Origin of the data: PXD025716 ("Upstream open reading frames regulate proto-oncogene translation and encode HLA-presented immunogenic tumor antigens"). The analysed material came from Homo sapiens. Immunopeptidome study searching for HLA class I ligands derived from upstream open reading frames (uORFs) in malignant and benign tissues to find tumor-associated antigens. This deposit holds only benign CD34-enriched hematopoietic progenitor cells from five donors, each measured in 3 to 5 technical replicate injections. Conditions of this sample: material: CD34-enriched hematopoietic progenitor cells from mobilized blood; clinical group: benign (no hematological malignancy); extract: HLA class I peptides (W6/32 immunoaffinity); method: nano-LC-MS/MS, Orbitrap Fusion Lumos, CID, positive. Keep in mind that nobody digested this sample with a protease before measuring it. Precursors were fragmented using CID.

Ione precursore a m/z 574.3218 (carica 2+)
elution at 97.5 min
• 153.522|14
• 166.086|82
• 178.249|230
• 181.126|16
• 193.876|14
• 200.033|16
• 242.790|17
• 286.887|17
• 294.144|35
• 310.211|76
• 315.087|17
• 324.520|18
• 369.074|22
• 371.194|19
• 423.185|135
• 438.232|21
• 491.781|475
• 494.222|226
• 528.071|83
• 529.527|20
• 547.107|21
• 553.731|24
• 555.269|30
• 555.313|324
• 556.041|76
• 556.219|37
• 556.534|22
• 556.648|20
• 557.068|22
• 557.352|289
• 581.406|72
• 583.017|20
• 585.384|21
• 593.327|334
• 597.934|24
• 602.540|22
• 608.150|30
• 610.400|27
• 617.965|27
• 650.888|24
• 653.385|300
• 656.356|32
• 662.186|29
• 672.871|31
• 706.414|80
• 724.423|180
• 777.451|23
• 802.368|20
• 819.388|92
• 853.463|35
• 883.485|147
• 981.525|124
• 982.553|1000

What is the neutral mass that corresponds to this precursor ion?
Neutral mass: 1146.629 Da; formula: (m/z − 1.00728) × 2.

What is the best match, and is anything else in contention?
AVAEALTNLVF
Estimated confidence: 0.99

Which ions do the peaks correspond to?
982.553 is b(10), 593.327 is y(5), 555.313 is b(6), 883.485 is b(9), 166.086 is y(1), 706.414 is y(6), 656.356 is b(7), 777.451 is y(7), 371.194 is b(4)
Probable co-eluting peptide: LTLPDLAEQF [z=2] - 294.144 is y(2), 423.185 is y(3), 494.222 is y(4), 653.385 is b(6), 724.423 is b(7), 819.388 is y(7), 853.463 is b(8), 981.525 is b(9)